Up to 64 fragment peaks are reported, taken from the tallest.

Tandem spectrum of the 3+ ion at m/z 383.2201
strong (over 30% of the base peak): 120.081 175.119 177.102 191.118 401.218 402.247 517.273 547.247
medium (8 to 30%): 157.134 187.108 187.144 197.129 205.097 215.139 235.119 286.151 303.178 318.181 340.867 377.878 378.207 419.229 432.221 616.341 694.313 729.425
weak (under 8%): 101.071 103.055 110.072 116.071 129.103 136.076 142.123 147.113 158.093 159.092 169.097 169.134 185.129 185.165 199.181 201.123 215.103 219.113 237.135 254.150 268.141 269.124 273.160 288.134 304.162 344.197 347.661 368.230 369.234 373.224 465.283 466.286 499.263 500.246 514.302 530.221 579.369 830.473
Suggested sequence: GFITIVDVQR [almost certain, 99%]
Mods: none
Molecular formula: C52H86N14O15
Theoretical neutral mass: 1146.6397 Da
Mass error: -1.1 ppm
Share of listed intensity explained: 63%
Backbone bonds with an ion: 8 of 9
Protein's organism: Homo sapiens
Measured neutral mass: 1146.638 Da
Ion assignments:
101.071  imm(Q)
120.081  imm(F)
158.093  y1-17
175.119  y1
177.102  a2
187.108  int(VD-28)
187.144  int(IT-28)
197.129  int(IT-18)
205.097  b2
215.103  int(VD)
215.139  int(IT)
286.151  y2-17
303.178  y2
318.181  b3
401.218  b4-18
402.247  y3
419.229  b4
499.263  y4-18
500.246  y4-17
514.302  b5-18
517.273  y4
616.341  y5
729.425  y6
830.473  y7

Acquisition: The sample was sourced from Homo sapiens. Experimental condition: material: bladder tissue; method: LC-MS/MS, Q Exactive HF. Proteins were cut into peptides with trypsin. The peptide ions were fragmented by HCD.